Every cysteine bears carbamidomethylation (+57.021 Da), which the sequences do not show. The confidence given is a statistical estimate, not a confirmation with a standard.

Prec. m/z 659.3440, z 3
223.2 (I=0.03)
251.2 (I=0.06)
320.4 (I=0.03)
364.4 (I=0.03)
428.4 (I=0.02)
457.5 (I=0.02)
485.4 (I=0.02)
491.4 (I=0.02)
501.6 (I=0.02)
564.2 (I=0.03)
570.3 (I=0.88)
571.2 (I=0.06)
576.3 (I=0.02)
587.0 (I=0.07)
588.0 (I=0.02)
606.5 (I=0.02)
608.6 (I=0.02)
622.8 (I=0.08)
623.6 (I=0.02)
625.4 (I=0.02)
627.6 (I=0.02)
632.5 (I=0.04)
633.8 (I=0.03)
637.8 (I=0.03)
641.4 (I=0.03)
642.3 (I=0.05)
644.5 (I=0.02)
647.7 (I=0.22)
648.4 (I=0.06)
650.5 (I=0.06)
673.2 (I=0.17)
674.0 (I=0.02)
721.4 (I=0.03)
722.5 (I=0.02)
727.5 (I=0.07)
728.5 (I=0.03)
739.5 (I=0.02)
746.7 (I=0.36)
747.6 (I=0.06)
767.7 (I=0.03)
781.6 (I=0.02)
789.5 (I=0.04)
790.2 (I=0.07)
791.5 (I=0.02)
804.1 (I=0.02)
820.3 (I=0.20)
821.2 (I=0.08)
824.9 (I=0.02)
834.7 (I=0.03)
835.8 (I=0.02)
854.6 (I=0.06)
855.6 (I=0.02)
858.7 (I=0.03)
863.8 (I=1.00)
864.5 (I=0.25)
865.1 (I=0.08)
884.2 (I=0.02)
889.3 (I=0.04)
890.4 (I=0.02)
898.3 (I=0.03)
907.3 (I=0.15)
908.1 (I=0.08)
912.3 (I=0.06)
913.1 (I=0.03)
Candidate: YSSFFTAGLFKPEGPSLK (confidence 99%)
Formula: C95H138N20O26; Monoisotopic mass: 1975.0091 Da; Mass error: +0.5 ppm; Share of listed intensity explained: 55%; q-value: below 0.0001; Neutral mass: 1975.010 Da; Residues the ladder does not order: T6-K11, P12-K18
Peaks accounted for: y16-H2O(3+) (570.3); b11(2+) (625.4); y13(2+) (673.2); y7 (727.5); y7 13C (728.5); y14(2+) (746.7); y15(2+) (820.3); y16(2+) (863.8); y17(2+) (907.3)

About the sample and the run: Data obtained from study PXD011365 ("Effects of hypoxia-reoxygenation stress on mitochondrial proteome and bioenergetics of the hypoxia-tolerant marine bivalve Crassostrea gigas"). The origin of the sample is Magallana gigas. Sample conditions: material: gill mitochondria; extract: phosphoprotein-enriched mitochondrial proteins. Proteins were subjected to digestion with trypsin. MS2 resolution: low (0.5 m/z tolerance).